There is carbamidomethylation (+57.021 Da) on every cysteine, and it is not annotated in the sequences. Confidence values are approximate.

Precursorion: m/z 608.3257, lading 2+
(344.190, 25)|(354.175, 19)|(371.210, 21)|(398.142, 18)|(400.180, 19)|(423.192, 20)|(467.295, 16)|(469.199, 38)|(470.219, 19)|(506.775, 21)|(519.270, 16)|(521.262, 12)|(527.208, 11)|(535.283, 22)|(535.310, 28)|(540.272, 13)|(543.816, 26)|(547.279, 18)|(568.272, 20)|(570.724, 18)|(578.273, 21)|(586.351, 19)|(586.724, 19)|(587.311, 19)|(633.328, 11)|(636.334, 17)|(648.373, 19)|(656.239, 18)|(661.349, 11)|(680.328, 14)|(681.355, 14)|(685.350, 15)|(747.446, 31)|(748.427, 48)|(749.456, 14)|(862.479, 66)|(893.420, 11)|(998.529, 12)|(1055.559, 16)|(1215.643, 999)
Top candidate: [-17.0265]-QGGKDVLVNFR (confidence 0.90)
Theoretical neutral mass: 1214.6408 Da | Cleavages seen: 5 of 10 | Order taken from the database: Q1-K4, V8-F10
Peaks accounted for: 354.175: b4, 469.199: b5, 521.262: b10++, 540.272: a6, 543.816: y10-H2O++, 568.272: b6, 648.373: y5, 681.355: b7, 747.446: y6, 862.479: y7, 1215.643: prec

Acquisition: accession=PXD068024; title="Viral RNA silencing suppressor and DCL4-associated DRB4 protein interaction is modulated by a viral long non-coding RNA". The sample under study is from Nicotiana benthamiana. Protease for the digest: trypsin.